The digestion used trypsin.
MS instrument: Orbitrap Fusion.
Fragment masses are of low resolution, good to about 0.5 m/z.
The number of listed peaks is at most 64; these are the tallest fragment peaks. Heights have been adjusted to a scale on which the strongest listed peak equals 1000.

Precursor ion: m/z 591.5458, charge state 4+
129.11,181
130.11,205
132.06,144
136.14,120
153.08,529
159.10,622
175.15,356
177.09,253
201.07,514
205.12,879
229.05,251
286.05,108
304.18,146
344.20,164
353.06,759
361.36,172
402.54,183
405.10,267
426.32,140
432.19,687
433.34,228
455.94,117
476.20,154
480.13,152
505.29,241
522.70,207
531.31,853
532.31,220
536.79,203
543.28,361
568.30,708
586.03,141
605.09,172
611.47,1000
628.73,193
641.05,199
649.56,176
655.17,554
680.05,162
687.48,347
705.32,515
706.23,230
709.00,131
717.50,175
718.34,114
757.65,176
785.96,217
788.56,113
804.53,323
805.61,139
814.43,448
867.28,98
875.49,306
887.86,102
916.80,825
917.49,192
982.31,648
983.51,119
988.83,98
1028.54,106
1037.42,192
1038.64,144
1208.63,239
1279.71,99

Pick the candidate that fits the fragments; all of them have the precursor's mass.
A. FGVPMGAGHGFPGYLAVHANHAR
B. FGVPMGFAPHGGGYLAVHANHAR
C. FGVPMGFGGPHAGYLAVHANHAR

C, which is FGVPMGFGGPHAGYLAVHANHAR. Matching the b and y ions to the spectrum gives 22 for A, 22 for B and 26 for C.

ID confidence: 0.99
Assignments:
- 136.14: imm. Y
- 175.15: y1
- 177.09: a2
- 205.12: b2
- 304.18: b3
- 505.29: y14³⁺
- 568.30: y5
- 605.09: y11²⁺
- 611.47: y18³⁺
- 655.17: y19³⁺
- 687.48: y20³⁺ or y6-H2O
- 705.32: y6
- 706.23: y6 M+1
- 709.00: y13²⁺
- 757.65: y14²⁺
- 785.96: y15²⁺
- 804.53: y7
- 805.61: y7 M+1
- 814.43: y16²⁺
- 875.49: y8
- 887.86: y17²⁺
- 916.80: y18²⁺
- 982.31: y19²⁺
- 1208.63: y11
- 1279.71: y12